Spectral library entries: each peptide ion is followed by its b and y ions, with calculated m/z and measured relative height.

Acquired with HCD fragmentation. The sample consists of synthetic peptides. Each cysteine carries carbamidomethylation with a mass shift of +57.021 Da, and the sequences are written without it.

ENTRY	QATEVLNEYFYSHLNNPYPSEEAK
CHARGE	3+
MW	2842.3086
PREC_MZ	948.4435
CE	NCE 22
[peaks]
200.103 16 (b2)
301.151 4 (b3)
430.193 8 (b4)
460.722 4 (y8++)
529.262 8 (b5)
642.346 4 (b6)
660.320 12 (y6)
699.836 4 (y12++)
743.352 8 (y13++)
824.884 12 (y14++)
848.404 4 (b14++)
898.418 20 (y15++)
920.436 24 (y8)
962.447 8 (b16++)
979.950 28 (y16++)
1034.479 4 (y9)
1044.471 20 (y17++)
1092.505 4 (b18++)
1101.492 76 (y18++)
1158.034 100 (y19++)
1207.569 36 (y20++)
1272.090 16 (y21++)
1322.614 48 (y22++)
1358.132 8 (y23++)
1358.626 8 (b11)
END

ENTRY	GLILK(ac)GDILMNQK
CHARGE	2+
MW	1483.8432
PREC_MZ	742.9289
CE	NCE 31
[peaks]
147.113 3 (y1)
171.113 12 (b2)
275.171 7 (y2)
284.197 75 (b3)
389.214 24 (y3)
397.281 17 (b4)
520.255 23 (y4)
544.792 12 (y9++)
567.386 6 (b5)
601.334 13 (y10++)
633.339 21 (y5)
657.876 2 (y11++)
739.435 2 (b7)
746.423 17 (y6)
861.450 8 (y7)
918.471 100 (y8)
1088.577 58 (y9)
1201.661 34 (y10)
END

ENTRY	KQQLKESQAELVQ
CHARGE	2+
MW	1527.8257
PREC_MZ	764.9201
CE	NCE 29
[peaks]
147.076 55 (y1)
246.145 50 (y2)
257.161 5 (b2)
359.229 7 (y3)
385.219 8 (b3)
485.769 2 (b8++)
488.271 3 (y4)
498.303 20 (b4)
521.288 7 (b9++)
585.809 44 (b10++)
626.398 10 (b5)
642.351 100 (b11++)
691.886 75 (b12++)
700.873 2 (y12++)
755.441 9 (b6)
842.473 4 (b7)
970.532 7 (b8)
1031.537 3 (y9)
1041.569 8 (b9)
1144.621 2 (y10)
1170.611 14 (b10)
1272.679 2 (y11)
1283.695 19 (b11)
1382.764 10 (b12)
END

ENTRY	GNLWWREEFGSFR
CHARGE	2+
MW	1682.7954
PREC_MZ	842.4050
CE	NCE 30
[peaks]
172.072 51 (b2)
175.119 80 (y1)
285.156 66 (b3)
322.187 14 (y2)
409.219 5 (y3)
466.241 18 (y4)
471.235 25 (b4)
514.251 4 (y8++)
607.291 15 (y9++)
613.309 100 (y5)
657.314 6 (b5)
700.331 15 (y10++)
742.352 39 (y6)
756.873 18 (y11++)
813.415 19 (b6)
813.894 6 (y12++)
871.394 61 (y7)
942.458 24 (b7)
1071.501 71 (b8)
1218.569 21 (b9)
1275.591 14 (b10)
1362.623 25 (b11)
1509.691 25 (b12)
END

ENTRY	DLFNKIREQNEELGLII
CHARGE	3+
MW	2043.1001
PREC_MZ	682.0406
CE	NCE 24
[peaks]
132.102 23 (y1)
229.118 4 (b2)
245.186 24 (y2)
376.187 3 (b3)
490.230 2 (b4)
731.409 2 (b6)
758.873 6 (b12++)
815.415 4 (b13++)
843.926 57 (b14++)
900.468 100 (b15++)
957.010 24 (b16++)
END

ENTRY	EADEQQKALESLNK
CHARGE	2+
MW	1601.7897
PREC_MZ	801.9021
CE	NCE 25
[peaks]
147.113 34 (y1)
201.087 5 (b2)
261.156 93 (y2)
316.114 12 (b3)
374.240 20 (y3)
445.157 18 (b4)
461.272 100 (y4)
573.215 18 (b5)
579.828 15 (y10++)
590.314 47 (y5)
615.286 12 (b11++)
644.349 98 (y11++)
671.828 3 (b12++)
701.274 29 (b6)
701.862 69 (y12++)
703.398 43 (y6)
737.381 42 (y13++)
774.436 79 (y7)
829.369 14 (b7)
900.406 30 (b8)
902.531 45 (y8)
1013.490 32 (b9)
1030.589 28 (y9)
1142.532 49 (b10)
1158.648 17 (y10)
1229.564 14 (b11)
1342.649 21 (b12)
1402.717 3 (y12)
1456.691 14 (b13)
END

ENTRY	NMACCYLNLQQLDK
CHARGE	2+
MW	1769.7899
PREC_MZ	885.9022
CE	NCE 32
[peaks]
147.113 24 (y1)
246.091 100 (b2)
262.140 40 (y2)
317.128 67 (b3)
375.224 34 (y3)
477.158 8 (b4)
503.282 38 (y4)
631.341 33 (y5)
744.425 23 (y6)
858.468 47 (y7)
913.336 6 (b7)
971.552 46 (y8)
1134.615 30 (y9)
1294.646 35 (y10)
1454.677 25 (y11)
1525.714 18 (y12)
END

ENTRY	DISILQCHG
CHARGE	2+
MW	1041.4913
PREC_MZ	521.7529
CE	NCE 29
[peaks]
213.098 15 (y2)
229.118 41 (b2)
307.639 6 (y5++)
316.150 25 (b3)
364.181 2 (y6++)
373.129 23 (y3)
407.697 4 (y7++)
429.234 5 (b4)
501.187 21 (y4)
542.318 2 (b5)
614.271 69 (y5)
727.356 20 (y6)
814.388 100 (y7)
END

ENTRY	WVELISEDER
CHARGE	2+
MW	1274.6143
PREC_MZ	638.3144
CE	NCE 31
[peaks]
175.119 10 (y1)
286.155 28 (b2)
304.162 43 (y2)
415.198 21 (b3)
419.188 4 (y3)
528.282 7 (b4)
548.231 5 (y4)
635.263 44 (y5)
641.366 1 (b5)
748.347 41 (y6)
861.431 35 (y7)
972.467 11 (b8)
990.474 100 (y8)
1089.542 17 (y9)
END

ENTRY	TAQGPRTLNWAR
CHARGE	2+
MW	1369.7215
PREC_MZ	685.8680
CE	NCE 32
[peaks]
173.092 16 (b2)
175.119 100 (y1)
246.156 78 (y2)
301.151 4 (b3)
358.172 6 (b4)
432.235 8 (y3)
470.254 2 (b9++)
507.286 6 (y8++)
535.796 9 (y9++)
546.278 8 (y4)
599.826 6 (y10++)
611.326 17 (b6)
635.344 8 (y11++)
659.362 10 (y5)
712.374 2 (b7)
760.410 13 (y6)
825.458 5 (b8)
939.501 23 (b9)
1196.617 25 (b11)
END